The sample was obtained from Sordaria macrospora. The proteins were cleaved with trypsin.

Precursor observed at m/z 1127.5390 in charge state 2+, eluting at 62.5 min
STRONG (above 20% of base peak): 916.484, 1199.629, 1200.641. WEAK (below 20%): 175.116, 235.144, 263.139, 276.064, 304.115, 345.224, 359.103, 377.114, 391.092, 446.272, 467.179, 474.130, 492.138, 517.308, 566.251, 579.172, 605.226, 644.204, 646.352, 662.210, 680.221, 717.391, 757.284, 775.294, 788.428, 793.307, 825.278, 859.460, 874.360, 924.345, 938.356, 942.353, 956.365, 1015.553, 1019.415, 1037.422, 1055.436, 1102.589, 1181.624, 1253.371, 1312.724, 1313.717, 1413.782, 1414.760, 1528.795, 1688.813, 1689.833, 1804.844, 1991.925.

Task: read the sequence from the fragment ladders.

For precursor m/z 1127.5390 and charge 2+: neutral mass 2253.063 Da.

From a start of water plus a proton (19.018), the y ions read from the C-terminal end:
y1 175.116: +156.098 = R
y3 345.224: +170.108 = perhaps A + V, or G + L/I (order unknown)
y4 446.272: +101.048 = T
y5 517.308: +71.036 = A
y6 646.352: +129.044 = E
y7 717.391: +71.039 = A
y8 788.428: +71.037 = A
y9 859.460: +71.032 = A
y10 916.484: +57.024 = G
y11 1015.553: +99.069 = V
y12 1102.589: +87.036 = S
y13 1199.629: +97.040 = P
y14 1312.724: +113.095 = L/I
y15 1413.782: +101.058 = T
y16 1528.795: +115.013 = D
y17 1688.813: +160.018 = C(+57.02)
y(n) 1991.925: +303.112 = an open gap
The last y ion falls 262.15 short of MH+, which corresponds to perhaps V + Y (order unknown)

b ladder from the N-terminus, baseline proton = 1.007:
b2 263.139: +262.132 = perhaps V + Y (order unknown)
b(n) 566.251: +303.112 = an open gap
b(n) 942.353: +376.102 = an open gap
b(n) 1055.436: +113.083 = L/I

Together the steps give <262.132><303.112>C(cam)DTLPSVGAAAEAT<170.108>R, with each open stretch written as its mass. L = Leu or Ile.

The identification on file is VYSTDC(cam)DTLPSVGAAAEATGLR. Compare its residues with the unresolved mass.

- VY: calculated 262.132, observed 262.132
- STD: calculated 303.107, observed 303.112
- GL: calculated 170.106, observed 170.108
The whole peptide comes to 2253.058 Da, against 2253.063 measured.

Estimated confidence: 0.99
Ion assignments:
1200.641: y13 isotope
1199.629: y13
916.484: y10
1313.717: y14 isotope
1312.724: y14
788.428: y8
517.308: y5
1528.795: y16
717.391: y7
1102.589: y12
235.144: a2
1015.553: y11
263.139: b2
1413.782: y15
924.345: b8-H2O
1181.624: y13-H2O
446.272: y4
1037.422: b9-H2O
1055.436: b9
646.352: y6
175.116: y1
492.138: internal-TDC(cam)D
859.460: y9
276.064: internal-DC(cam)
359.103: internal-TDC(cam)-H2O
345.224: y3
377.114: internal-TDC(cam)
1688.813: y17
942.353: b8
566.251: b5
467.179: internal-YSTD
391.092: internal-DC(cam)D
1991.925: y20
304.115: internal-STD